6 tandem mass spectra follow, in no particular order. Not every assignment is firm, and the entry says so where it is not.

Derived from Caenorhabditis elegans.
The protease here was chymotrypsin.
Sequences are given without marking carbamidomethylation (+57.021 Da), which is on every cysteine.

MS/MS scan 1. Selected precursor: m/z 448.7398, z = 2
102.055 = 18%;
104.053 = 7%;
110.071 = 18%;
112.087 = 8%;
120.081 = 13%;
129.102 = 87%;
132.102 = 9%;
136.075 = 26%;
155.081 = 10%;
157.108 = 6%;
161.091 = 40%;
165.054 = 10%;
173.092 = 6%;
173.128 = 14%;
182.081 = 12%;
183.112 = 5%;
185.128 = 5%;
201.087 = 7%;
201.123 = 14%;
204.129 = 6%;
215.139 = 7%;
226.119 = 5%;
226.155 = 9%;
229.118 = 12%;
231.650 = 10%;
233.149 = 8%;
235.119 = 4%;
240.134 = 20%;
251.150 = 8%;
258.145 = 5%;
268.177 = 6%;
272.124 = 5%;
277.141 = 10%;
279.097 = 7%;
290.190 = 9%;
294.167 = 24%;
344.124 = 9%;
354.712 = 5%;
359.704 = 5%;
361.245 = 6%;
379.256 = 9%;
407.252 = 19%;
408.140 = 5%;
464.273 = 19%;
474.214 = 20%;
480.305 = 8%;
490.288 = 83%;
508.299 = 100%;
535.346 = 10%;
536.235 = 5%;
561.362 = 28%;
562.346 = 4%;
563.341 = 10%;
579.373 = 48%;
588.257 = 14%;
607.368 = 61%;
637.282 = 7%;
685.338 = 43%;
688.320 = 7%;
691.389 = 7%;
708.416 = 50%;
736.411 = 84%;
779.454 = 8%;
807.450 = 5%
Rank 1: KYDEKTL
Reliability: 80%
Alternative assignments: DYKEKTL, 10%; something unlisted, 10%
More than one sequence is compatible with the scan.
Labelled peaks, taking the likeliest candidate: 132.10 y1 +L, 233.15 y2 +T, 361.25 y3 +K, 490.29 y4 +E, 536.24 b4, 215.14 y2-H2O, 102.06 imm(E), 136.08 imm(Y)

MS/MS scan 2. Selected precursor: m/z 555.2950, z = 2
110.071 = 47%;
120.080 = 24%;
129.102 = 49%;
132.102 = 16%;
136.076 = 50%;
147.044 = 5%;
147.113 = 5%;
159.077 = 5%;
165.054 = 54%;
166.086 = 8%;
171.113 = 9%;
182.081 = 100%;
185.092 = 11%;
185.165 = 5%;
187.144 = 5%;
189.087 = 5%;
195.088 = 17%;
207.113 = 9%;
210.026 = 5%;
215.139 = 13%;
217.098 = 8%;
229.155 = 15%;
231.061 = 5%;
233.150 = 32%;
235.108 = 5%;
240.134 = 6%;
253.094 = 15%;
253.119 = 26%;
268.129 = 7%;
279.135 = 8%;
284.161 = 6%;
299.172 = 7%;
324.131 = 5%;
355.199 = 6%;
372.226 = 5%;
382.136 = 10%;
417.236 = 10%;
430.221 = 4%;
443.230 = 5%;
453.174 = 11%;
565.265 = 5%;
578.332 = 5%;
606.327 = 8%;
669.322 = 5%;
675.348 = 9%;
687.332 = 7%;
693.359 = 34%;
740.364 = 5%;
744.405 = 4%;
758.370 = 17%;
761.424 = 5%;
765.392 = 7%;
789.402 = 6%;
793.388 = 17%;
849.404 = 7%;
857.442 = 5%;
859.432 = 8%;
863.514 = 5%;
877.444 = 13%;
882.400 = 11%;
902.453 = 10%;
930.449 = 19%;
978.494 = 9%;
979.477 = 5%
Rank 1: KKDSFSPSTL
Reliability: 99%
Alternative assignments: nothing close
Modifications: none; Calculated monoisotopic mass: 1108.5764 Da; Cleavages seen: 5 of 9; Residues whose order the peaks leave open: K1-D3, S4-F5, P7-S8
Labelled peaks: 132.10 y1 +L, 233.15 y2 +T, 417.24 y4 +PS, 372.23 b3 +KKD, 606.33 b5 +SF, 693.36 b6 +S, 877.44 b8 +PS, 978.49 b9 +T, 215.14 y2-H2O, 355.20 b3-NH3, 675.35 b6-H2O, 859.43 b8-H2O, 430.22 b8-H2O(2+), 578.33 a5, 120.08 imm(F)

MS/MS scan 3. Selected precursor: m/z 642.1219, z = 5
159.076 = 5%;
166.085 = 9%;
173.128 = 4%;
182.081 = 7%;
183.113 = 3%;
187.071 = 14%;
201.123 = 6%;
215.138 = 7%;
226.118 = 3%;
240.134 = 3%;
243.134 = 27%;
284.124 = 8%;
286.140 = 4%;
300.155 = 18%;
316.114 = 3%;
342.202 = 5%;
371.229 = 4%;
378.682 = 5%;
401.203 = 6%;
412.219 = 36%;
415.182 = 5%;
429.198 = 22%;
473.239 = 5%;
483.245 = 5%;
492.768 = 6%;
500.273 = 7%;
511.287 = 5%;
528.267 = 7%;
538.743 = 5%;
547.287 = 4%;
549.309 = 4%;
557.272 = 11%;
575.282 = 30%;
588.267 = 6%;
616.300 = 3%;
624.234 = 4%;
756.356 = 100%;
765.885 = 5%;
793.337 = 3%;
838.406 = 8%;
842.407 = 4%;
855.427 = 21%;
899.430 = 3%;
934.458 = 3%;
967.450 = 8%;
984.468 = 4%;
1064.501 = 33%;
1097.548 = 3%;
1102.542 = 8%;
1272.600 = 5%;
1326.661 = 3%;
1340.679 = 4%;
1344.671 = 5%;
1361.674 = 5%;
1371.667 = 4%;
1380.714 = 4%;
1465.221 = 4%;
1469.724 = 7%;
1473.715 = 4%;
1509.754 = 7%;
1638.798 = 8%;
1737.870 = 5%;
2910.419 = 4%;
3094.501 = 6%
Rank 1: LNDVREKVEQEEVEETERSEKDQKLF
Reliability: 60%
Alternative assignments: something unlisted, 40%
Labelled peaks: 166.09 y1 +F, 1380.71 y11, 1509.75 y12 +E, 1638.80 y13 +E, 1737.87 y14 +V, 1340.68 b11, 1469.72 b12 +E, 2910.42 b24-H2O

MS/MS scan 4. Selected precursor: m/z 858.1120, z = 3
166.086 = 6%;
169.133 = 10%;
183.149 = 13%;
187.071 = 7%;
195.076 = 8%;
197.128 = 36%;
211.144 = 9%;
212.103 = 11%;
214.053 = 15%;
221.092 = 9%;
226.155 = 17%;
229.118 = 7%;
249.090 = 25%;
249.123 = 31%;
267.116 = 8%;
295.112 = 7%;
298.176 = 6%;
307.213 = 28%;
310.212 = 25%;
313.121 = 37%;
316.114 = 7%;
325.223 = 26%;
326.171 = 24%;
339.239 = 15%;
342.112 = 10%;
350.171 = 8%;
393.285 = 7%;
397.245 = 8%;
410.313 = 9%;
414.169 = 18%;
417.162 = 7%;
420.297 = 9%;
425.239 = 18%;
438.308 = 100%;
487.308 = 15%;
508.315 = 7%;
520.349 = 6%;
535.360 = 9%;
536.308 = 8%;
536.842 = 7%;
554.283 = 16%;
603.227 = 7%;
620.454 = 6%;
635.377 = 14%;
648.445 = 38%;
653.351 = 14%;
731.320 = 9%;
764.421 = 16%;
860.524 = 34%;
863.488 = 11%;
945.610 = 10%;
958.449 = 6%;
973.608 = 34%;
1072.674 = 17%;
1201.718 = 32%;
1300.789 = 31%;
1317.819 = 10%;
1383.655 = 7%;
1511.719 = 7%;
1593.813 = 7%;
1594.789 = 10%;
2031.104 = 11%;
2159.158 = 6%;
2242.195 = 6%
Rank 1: KPVIPLPDLVEVKTGEEGEQTM[Oxidation]F
Reliability: 99%
Alternative assignments: nothing close
Modifications: oxidation on M22; Calculated monoisotopic mass: 2571.3142 Da; Cleavages seen: 14 of 22; Residues whose order the peaks leave open: K1-P2, P7-D8, K13-E19
Labelled peaks: 166.09 y1 +F, 313.12 y2 +M[Oxidation], 414.17 y3 +T, 226.16 b2 +KP, 325.22 b3 +V, 438.31 b4 +I, 535.36 b5 +P, 648.45 b6 +L, 860.52 b8 +PD, 973.61 b9 +L, 487.31 b9(2+), 1072.67 b10 +V, 536.84 b10(2+), 1201.72 b11 +E, 1300.79 b12 +V, 2031.10 b19, 2159.16 b20 +Q, 249.12 y2-CH4SO, 295.11 y2-H2O, 350.17 y3-CH4SO, 307.21 b3-H2O, 420.30 b4-H2O, 211.14 b4-NH3(2+), 2242.20 b21-H2O, 410.31 a4, 620.45 a6, 945.61 a9, 169.13 internal-PV-CO, 187.07 internal-GE, 197.13 internal-PV, 229.12 internal-DL, 249.09 internal-TM[Oxidation], 310.21 internal-PVI, 316.11 internal-GEE, 326.17 internal-LPD, 417.16 internal-TGEE, 425.24 internal-PDLV, 520.35 internal-PVIPL, 536.31 internal-PLPDL, 554.28 internal-PDLVE, 635.38 internal-PLPDLV, 653.35 internal-PDLVEV

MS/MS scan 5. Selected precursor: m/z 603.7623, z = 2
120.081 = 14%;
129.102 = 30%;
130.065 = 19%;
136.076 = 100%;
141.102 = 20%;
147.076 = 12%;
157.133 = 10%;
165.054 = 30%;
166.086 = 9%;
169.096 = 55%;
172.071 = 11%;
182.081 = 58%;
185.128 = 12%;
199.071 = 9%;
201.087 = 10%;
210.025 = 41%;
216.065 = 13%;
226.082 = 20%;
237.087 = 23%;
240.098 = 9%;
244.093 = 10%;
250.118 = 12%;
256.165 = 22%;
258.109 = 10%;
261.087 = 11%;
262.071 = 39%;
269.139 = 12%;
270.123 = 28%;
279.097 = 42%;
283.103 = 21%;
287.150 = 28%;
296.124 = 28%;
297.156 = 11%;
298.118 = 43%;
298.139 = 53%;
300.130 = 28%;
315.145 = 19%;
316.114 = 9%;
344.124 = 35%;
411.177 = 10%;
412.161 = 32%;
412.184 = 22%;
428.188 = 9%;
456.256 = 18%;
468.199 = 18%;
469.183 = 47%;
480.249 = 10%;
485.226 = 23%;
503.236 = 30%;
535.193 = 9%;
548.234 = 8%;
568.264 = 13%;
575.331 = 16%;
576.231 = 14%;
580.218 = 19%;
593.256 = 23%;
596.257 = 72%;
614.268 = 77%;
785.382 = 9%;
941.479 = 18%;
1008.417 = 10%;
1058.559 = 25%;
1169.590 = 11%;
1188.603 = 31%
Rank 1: QWNGQPAENY
Reliability: 90%
Alternative assignments: nothing close
Modifications: none; Calculated monoisotopic mass: 1205.5102 Da; Cleavages seen: 4 of 9; Residues whose order the peaks leave open: Q1-W2, N3-Q5, P6-E8
Labelled peaks: 182.08 y1 +Y, 296.12 y2 +N, 593.26 y5 +PAE, 315.15 b2 +QW, 614.27 b5 +NGQ, 279.10 y2-NH3, 576.23 y5-NH3, 298.12 b2-NH3, 411.18 b3-H2O, 412.16 b3-NH3, 468.20 b4-H2O, 469.18 b4-NH3, 596.26 b5-H2O, 1008.42 b9-NH3, 287.15 a2, 141.10 internal-PA-CO, 169.10 internal-PA, 172.07 internal-NG, 201.09 internal-AE, 226.08 internal-EN-H2O, 244.09 internal-EN, 297.16 internal-QPA, 298.14 internal-PAE, 300.13 internal-NGQ, 412.18 internal-PAEN, 136.08 imm(Y)

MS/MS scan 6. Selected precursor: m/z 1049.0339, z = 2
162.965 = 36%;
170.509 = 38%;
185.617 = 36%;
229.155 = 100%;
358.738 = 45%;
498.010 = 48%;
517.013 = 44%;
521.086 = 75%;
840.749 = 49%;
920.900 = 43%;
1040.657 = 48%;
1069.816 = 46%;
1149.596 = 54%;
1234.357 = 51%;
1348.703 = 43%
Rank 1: VGVNVDHDTLVQAGSTQFPL
Reliability: 60%
Alternative assignments: something unlisted, 40%
Labelled peaks: 229.16 y2 +PL, 1149.60 b11, 1348.70 b13 +QA